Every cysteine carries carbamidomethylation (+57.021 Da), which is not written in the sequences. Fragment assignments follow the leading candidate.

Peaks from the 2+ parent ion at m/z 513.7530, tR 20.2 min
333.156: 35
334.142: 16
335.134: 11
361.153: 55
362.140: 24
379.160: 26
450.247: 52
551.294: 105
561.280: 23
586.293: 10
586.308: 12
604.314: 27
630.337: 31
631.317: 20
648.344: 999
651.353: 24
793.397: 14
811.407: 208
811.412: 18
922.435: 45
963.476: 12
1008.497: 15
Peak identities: 450.25: y4 | 551.29: y5 +T | 648.34: y6 +P | 811.41: y7 +Y | 379.16: b3 +NTY | 630.34: y6-H2O | 631.32: y6-NH3 | 793.40: y7-H2O | 361.15: b3-H2O | 362.14: b3-NH3
Potential peptides: {"NTYPTGAFR": "99%"}
Chemical formula: C46H67N13O14; Explained intensity: 75%; Backbone bonds with an ion: 4 of 8; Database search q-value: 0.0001; From protein: TonB-dependent receptor (CCNA_00573, A0A0H3C423); Residues: 451-459; Order not fixed by the main ion series: N1-T2, G6-R9

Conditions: organism=Caulobacter vibrioides NA1000. Recorded for this sample: strain: NA1000; medium: PYE. Cleavage enzyme: trypsin. Which instrument? timsTOF Pro.